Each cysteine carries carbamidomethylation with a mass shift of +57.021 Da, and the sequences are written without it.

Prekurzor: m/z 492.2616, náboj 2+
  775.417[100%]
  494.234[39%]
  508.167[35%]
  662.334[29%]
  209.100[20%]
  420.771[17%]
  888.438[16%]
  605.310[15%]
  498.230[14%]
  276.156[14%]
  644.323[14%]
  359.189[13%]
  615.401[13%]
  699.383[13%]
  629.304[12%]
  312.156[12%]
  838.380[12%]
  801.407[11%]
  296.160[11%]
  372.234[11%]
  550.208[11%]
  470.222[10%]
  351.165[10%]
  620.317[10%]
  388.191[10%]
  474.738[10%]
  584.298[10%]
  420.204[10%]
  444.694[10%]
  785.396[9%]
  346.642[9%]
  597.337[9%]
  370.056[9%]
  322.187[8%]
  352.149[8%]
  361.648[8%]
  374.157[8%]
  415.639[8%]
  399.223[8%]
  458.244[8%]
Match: AHLGDLTEK (99%)
PTMs: none | Formula: C42H70N12O15 | Mass error: +0.3 ppm | Measured neutral mass: 982.509 Da | Residues whose order the peaks leave open: A1-H2, L6-T7, E8-K9
Peak identities:
  775.417[100%] [y7]
  494.234[39%] [b5]
  508.167[35%] [?]
  662.334[29%] [y6]
  209.100[20%] [b2]
  420.771[17%] [?]
  888.438[16%] [?]
  605.310[15%] [y5]
  498.230[14%] [?]
  276.156[14%] [y2]
  644.323[14%] [y6-H2O]
  359.189[13%] [y3-H2O]
  615.401[13%] [?]
  699.383[13%] [?]
  629.304[12%] [?]
  312.156[12%] [?]
  838.380[12%] [?]
  801.407[11%] [?]
  296.160[11%] [?]
  372.234[11%] [?]
  550.208[11%] [?]
  470.222[10%] [?]
  351.165[10%] [?]
  620.317[10%] [?]
  388.191[10%] [?]
  474.738[10%] [?]
  584.298[10%] [?]
  420.204[10%] [?]
  444.694[10%] [?]
  785.396[9%] [?]
  346.642[9%] [?]
  597.337[9%] [?]
  370.056[9%] [?]
  322.187[8%] [b3]
  352.149[8%] [?]
  361.648[8%] [?]
  374.157[8%] [?]
  415.639[8%] [?]
  399.223[8%] [LGDL internal]
  458.244[8%] [?]

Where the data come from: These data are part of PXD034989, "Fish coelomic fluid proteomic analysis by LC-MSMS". Enzymatic digestion was performed using trypsin. Mass spectrometer used: timsTOF Pro.